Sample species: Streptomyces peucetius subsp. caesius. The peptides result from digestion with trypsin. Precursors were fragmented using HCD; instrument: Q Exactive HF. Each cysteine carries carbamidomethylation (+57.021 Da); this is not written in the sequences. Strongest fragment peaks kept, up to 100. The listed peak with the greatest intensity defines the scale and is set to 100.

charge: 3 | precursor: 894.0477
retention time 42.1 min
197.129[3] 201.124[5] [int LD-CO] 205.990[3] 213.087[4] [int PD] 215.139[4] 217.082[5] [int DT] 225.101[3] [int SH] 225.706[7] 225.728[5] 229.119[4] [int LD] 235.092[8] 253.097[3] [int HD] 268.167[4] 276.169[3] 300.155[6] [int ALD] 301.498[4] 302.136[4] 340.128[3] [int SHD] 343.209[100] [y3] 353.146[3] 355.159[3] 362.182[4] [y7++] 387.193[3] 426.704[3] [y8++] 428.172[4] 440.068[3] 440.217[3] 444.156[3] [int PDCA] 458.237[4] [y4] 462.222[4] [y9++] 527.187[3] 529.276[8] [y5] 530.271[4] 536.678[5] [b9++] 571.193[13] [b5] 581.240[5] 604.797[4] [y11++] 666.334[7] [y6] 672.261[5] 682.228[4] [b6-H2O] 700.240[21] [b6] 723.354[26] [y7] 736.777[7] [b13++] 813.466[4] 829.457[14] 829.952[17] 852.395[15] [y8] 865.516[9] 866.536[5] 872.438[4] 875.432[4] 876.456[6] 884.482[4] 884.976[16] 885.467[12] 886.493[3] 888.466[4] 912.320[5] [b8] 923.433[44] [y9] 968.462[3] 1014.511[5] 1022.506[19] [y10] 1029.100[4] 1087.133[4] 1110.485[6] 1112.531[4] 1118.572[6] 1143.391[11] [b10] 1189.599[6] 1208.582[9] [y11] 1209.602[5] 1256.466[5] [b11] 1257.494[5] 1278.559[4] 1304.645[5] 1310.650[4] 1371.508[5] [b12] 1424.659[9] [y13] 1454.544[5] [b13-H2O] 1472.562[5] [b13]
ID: ACSHDEPDCALDTWVAEGHADPAR (very strong, 99%)
PTMs: only the fixed ones | Calculated mass: 2679.1078 Da | Error: +5.0 ppm | Share of listed intensity explained: 61% | Bond coverage: 16 of 23 | Residues the ladder does not order: A1-D5, P7-D8, P22-R24